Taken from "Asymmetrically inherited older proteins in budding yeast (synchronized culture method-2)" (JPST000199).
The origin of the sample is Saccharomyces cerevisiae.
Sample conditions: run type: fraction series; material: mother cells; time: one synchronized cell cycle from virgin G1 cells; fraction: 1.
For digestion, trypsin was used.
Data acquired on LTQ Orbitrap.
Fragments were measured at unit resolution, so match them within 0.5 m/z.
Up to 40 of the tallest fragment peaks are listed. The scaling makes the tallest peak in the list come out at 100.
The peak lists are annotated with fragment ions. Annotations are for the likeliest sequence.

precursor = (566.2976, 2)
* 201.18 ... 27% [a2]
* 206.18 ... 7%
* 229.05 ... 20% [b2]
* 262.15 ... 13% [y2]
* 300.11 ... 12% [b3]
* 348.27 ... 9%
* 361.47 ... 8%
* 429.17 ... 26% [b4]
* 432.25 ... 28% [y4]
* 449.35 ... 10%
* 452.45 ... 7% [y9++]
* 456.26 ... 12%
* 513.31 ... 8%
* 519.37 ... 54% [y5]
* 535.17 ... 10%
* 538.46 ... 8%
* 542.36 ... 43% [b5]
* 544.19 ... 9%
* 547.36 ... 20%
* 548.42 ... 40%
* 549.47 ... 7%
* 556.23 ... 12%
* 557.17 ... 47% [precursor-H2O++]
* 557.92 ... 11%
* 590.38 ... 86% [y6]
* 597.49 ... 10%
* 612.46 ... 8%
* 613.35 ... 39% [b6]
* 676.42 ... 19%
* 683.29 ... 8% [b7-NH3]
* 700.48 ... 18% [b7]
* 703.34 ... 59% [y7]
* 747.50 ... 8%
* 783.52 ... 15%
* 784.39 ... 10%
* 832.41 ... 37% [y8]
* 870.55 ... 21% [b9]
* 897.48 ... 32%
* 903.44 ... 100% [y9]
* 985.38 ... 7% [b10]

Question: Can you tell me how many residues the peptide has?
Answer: Residues: 11.

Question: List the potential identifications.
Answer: {"DIAEIASAVDK": "confident"}

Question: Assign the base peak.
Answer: You are looking at y9 at m/z 903.44, which corresponds to the last 9 residues (AEIASAVDK), charge 1+.